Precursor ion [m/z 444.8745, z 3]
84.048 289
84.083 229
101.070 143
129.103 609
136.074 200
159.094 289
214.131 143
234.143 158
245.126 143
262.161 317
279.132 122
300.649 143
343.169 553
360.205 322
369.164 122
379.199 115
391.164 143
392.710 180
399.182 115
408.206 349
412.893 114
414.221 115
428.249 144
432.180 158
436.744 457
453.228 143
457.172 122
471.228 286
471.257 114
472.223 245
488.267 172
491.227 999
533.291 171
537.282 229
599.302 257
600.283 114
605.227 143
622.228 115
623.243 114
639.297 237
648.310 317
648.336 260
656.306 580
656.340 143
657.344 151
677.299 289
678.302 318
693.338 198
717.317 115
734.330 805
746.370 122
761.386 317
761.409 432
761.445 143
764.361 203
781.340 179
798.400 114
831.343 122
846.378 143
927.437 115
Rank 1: RGEQQGWNDSR (secure)
Elemental formula: C53H81N21O20; Share of listed intensity explained: 33%; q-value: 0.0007; Species: Homo sapiens; Residues the ladder does not order: R1-G2, N8-R11
Interpreted peaks: 159.094 = W immonium, 214.131 = b2, 245.126 = y2-NH3, 343.169 = b3, 453.228 = b4-H2O, 471.228 = b4, 491.227 = y4, 599.302 = b5, 639.297 = b6-NH3, 656.306 = b6, 677.299 = y5, 734.330 = y6

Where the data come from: The sample originates from Homo sapiens. The peptides result from digestion with trypsin. Instrument | TripleTOF 5600.